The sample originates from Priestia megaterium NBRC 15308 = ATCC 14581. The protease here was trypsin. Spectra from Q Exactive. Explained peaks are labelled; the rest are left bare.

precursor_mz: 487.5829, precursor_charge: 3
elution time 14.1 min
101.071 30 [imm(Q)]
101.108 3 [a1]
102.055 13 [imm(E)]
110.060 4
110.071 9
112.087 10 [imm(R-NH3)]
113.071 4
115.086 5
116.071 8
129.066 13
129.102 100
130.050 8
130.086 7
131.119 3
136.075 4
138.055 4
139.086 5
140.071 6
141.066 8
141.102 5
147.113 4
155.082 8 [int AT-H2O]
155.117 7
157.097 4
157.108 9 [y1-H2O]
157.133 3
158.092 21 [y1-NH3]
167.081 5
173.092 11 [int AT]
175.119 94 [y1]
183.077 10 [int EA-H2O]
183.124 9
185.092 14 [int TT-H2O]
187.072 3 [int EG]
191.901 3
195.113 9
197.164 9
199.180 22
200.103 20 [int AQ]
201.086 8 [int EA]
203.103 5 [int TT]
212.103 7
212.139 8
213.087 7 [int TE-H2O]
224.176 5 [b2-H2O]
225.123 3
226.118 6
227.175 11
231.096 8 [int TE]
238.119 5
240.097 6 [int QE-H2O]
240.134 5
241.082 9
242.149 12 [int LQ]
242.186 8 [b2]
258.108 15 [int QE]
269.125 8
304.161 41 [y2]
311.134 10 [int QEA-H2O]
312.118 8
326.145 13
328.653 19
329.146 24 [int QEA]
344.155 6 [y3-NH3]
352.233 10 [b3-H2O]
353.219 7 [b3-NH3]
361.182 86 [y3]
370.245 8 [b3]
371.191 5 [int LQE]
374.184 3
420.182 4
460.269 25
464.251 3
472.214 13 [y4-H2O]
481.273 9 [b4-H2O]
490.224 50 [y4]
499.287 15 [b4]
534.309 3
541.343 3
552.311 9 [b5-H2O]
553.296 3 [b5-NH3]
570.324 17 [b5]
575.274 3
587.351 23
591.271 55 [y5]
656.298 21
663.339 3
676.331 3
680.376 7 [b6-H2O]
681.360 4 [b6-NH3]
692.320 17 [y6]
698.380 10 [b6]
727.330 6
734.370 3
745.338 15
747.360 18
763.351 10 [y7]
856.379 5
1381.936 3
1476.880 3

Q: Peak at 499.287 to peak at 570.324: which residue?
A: The observed gap, 71.037, agrees with the residue mass of alanine (A), 71.037.

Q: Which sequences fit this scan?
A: {"KLQEAQATTEGER": "confident, 99%"}

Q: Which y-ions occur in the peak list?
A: y1, y2, y3, y4, y5, y6 and y7.

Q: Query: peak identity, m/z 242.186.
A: The peak at m/z 242.186 belongs to b2, i.e. the first 2 residues (KL), charge 1+.

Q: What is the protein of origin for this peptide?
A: histidine kinase (yycG, A0A0B6AAN7), residues 278 to 290.